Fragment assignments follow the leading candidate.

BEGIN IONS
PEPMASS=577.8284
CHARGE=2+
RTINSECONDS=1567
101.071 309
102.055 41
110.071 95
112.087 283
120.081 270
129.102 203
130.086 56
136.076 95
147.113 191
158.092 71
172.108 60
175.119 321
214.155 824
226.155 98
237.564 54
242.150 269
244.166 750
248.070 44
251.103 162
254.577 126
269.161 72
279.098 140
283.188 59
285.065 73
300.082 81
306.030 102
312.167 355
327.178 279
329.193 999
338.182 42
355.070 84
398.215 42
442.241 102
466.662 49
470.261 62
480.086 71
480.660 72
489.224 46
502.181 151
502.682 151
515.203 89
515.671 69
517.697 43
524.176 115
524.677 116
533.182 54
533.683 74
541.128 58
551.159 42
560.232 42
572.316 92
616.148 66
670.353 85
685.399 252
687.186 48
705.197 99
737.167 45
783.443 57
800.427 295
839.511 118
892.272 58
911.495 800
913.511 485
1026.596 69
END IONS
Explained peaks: 147.113 = y_1, 244.166 = y_2, 572.316 = y_5, 685.399 = y_6, 800.427 = y_7, 913.511 = y_8, 1026.596 = y_9, 242.150 = b_2, 470.261 = b_4, 911.495 = b_8, 129.102 = y_1-H2O, 130.086 = y_1-NH3, 226.155 = y_2-H2O, 101.071 = a_1, 214.155 = a_2, 442.241 = DIGR internal, 112.087 = immonium R-NH3
Best match: (cam)-ALLDIGRDPK [leaning]
Precursor neutral mass: 1153.642 Da

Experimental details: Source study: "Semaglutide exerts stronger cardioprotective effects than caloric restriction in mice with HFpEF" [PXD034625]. Sample: Mus musculus. Conditions of this sample: material: blood plasma. Peptides were generated by digestion with trypsin. The spectra were recorded with HCD fragmentation.